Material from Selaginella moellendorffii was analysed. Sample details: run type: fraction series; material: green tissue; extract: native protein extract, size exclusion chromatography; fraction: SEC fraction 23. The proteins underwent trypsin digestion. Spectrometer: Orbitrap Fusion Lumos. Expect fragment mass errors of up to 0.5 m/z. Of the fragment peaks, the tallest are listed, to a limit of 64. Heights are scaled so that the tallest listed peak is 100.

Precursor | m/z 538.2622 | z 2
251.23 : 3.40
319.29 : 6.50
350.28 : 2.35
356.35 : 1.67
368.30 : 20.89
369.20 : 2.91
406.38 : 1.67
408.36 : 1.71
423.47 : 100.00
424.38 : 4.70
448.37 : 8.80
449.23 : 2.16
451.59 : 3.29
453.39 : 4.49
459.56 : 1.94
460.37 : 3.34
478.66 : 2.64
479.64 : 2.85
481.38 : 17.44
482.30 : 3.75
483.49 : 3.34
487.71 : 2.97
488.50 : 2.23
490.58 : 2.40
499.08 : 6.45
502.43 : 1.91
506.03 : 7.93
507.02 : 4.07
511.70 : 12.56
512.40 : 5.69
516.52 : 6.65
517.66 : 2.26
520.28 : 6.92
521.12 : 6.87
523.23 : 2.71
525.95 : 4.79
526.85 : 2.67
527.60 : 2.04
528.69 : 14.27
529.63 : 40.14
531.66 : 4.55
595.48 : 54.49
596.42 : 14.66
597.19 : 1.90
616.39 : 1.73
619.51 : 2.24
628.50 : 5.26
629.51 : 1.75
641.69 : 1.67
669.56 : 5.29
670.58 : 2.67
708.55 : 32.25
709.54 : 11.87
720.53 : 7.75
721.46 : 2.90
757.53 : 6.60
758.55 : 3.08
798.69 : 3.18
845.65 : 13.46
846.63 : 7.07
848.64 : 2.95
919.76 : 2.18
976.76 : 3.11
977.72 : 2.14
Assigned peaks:
319.29,y3
350.28,b3-H2O
368.30,b3
369.20,b3 M+1
423.47,y7(2+)
448.37,y4
449.23,y4 M+1
453.39,a4
481.38,b4
482.30,b4 M+1
529.63,p-H2O(2+)
595.48,y5
596.42,y5 M+1
628.50,b5
629.51,b5 M+1
708.55,y6
709.54,y6 M+1
757.53,b6
758.55,b6 M+1
845.65,y7
846.63,y7 M+1
Best match: TEHIFESGR
ID confidence: 99%
Modifications: none
Theoretical neutral mass: 1074.5094 Da
Precursor mass error: +0.4 ppm
Matched intensity: 68%
Cleavages seen: 5 of 8
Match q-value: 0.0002
Neutral mass: 1074.510 Da
Stretches of unproven order: T1-E2, S7-R9